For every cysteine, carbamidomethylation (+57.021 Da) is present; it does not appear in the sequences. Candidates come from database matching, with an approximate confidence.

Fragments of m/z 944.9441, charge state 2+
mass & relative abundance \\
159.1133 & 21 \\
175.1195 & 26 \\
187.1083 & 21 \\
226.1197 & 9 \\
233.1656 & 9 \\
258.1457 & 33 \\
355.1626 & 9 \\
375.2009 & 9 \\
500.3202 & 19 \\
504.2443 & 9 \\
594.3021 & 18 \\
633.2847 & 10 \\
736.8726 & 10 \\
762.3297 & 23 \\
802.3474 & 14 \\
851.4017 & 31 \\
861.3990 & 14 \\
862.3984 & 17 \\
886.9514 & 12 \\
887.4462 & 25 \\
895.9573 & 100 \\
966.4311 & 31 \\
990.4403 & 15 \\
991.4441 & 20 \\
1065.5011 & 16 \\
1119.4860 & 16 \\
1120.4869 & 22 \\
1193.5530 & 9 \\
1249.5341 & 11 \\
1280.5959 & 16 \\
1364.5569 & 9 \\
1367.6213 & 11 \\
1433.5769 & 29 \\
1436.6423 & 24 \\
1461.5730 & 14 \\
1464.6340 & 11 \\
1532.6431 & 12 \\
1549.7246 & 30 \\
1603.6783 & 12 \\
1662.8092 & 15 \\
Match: KLIS(+79.97)SSQVDQETGFNR [probable] or KLISS(+79.97)SQVDQETGFNR [unlikely]
Modified residues: phosphorylation on S4; Chemical formula: C76H126N23O31P; Calculated mass: 1887.8728 Da; Precursor mass error: +0.5 ppm; Explained intensity: 43%
Explained peaks, taking the likeliest candidate:
y1: 175.1195
y5: 594.3021
y7: 851.4017
prec-H3PO4 2+: 895.9573
y8: 966.4311
y9: 1065.5011
y10: 1193.5530
y11: 1280.5959
y12: 1367.6213
b13-NH3: 1436.6423
y14-H3PO4: 1549.7246
y15-H3PO4: 1662.8092

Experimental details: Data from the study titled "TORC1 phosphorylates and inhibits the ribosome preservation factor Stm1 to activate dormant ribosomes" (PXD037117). Species in the dataset: Saccharomyces cerevisiae and Homo sapiens. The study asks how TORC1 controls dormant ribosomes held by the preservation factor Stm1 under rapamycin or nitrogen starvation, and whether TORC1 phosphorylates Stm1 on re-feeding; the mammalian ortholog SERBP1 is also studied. What were the spectra measured on? Orbitrap Fusion Lumos.